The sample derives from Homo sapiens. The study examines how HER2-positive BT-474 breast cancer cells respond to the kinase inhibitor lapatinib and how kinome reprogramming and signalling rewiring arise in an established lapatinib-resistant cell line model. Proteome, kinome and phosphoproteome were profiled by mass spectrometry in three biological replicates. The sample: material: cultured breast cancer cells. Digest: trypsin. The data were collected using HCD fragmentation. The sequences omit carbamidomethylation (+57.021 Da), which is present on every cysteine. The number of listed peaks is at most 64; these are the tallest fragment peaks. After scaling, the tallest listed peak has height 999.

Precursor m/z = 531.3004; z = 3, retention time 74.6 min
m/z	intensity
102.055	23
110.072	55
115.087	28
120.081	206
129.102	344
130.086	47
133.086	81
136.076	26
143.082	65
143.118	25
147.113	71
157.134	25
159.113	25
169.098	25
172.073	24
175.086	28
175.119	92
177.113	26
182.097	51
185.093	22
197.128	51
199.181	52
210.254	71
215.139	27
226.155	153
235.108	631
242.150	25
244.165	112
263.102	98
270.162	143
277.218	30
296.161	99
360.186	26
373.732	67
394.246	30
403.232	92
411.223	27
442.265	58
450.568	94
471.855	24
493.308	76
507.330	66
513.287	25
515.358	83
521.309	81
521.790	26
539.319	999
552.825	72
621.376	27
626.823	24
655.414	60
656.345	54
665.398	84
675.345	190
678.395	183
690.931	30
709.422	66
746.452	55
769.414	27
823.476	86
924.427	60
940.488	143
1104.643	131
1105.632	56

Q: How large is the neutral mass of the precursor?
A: The value is 1590.879 Da, the product of (m/z − 1.00728) and 3.

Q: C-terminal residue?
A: Residue: lysine (K).

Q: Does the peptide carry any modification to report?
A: Nope.

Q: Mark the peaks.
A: 147.11 [y1 +K]; 244.17 [y2 +P]; 442.27 [y4 +PT]; 539.32 [y5 +P]; 270.16 [y5(2+)]; 709.42 [y7 +GL]; 823.48 [y8 +N]; 1104.64 [y11 +PAI]; 552.83 [y11(2+)]; 665.40 [y13(2+) +PK]; 263.10 [b2 +DF]; 656.35 [b6]; 769.41 [b7 +I]; 940.49 [b9 +NG]; 129.10 [y1-H2O]; 130.09 [y1-NH3]; 226.16 [y2-H2O]; 521.31 [y5-H2O]; 403.23 [y8-H2O(2+)]; 235.11 [a2]; 169.10 [int. PA]; 172.07 [int. NG]; 296.16 [int. PPT]; 394.25 [int. PKPA]; 507.33 [int. PKPAI]; 621.38 [int. PKPAIN]; 120.08 [Imm-F]

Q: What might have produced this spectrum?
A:
#1 DFPKPAINGLPPTPK (0.99)